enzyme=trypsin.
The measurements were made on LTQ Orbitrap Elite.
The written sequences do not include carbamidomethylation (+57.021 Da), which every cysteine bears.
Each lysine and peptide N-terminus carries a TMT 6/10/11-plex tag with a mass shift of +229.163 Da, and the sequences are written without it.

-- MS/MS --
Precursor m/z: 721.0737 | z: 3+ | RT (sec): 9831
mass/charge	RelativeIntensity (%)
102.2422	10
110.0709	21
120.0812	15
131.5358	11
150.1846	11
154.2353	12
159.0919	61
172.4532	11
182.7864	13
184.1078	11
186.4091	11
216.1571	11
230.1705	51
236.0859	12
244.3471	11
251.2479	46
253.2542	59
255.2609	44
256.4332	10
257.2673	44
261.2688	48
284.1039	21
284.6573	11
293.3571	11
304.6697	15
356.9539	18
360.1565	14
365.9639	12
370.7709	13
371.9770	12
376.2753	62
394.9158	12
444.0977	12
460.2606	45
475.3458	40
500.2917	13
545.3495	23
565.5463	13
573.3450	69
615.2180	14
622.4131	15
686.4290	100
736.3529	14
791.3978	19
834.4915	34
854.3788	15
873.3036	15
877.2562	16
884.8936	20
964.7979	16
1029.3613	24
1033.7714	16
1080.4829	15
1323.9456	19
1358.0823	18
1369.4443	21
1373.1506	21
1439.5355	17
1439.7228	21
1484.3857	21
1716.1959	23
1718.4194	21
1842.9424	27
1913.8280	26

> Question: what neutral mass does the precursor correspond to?
With 1.00728 as the proton mass, (m/z − 1.00728) × 3 = 2160.199 Da.

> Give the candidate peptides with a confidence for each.
#1 TEIIWNNLNPDFVK 99%

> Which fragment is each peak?
376.28 -> y1 | 475.35 -> y2 | 622.41 -> y3 | 834.49 -> y5 | 460.26 -> b2 | 573.35 -> b3 | 686.43 -> b4 | 545.35 -> a3 | 360.16 -> PDF internal | 120.08 -> imm. F | 159.09 -> imm. W | 230.17 -> cleaved tag

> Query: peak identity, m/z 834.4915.
Ion: y5. m/z: 834.4915. Corresponds to the last 5 residues (PDFVK), charge 1+.